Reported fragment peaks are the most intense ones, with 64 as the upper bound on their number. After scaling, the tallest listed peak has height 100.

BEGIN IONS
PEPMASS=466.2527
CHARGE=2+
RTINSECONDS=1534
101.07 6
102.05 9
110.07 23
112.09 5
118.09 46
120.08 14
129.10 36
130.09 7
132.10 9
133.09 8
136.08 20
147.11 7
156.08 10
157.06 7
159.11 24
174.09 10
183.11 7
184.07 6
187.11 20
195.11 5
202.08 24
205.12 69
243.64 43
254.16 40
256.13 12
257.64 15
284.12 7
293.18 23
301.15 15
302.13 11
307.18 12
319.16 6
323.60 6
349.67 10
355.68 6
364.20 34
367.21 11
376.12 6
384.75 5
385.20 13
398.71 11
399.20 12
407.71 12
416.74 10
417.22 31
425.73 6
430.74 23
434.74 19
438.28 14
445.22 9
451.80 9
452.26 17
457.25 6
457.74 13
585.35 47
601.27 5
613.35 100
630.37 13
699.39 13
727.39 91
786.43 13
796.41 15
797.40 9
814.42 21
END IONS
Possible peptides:
1. PRYPVNSV - 99%
Molecular formula: C42H66N12O12; Monoisotopic mass: 930.4923 Da; Error: -1.6 ppm; Explained intensity: 62%; Organism: Homo sapiens; Observed mass: 930.491 Da
Marked peaks: 118.09 y(1), 205.12 y(2), 319.16 y(3), 254.16 b(2), 417.22 b(3), 257.64 b(4)++, 613.35 b(5), 307.18 b(5)++, 727.39 b(6), 364.20 b(6)++, 814.42 b(7), 407.71 b(7)++, 187.11 y(2)-H2O, 301.15 y(3)-H2O, 302.13 y(3)-NH3, 355.68 b(6)-NH3++, 796.41 b(7)-H2O, 797.40 b(7)-NH3, 398.71 b(7)-H2O++, 399.20 b(7)-NH3++, 585.35 a(5), 699.39 a(6), 786.43 a(7), 457.25 prec-H2O++, 457.74 prec-NH3++, 174.09 int NS-CO, 184.07 int NS-H2O, 202.08 int NS, 112.09 imm. R-NH3, 136.08 imm. Y

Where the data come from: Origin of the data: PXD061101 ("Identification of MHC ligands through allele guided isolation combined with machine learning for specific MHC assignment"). The sample material stems from Homo sapiens. The sample: strain: LP-1; material: cell line MHC class I immunopeptides; extract: 20% acetonitrile C18 elution. Digestion: none; peptides measured without protease treatment. Acquisition: HCD on Q Exactive.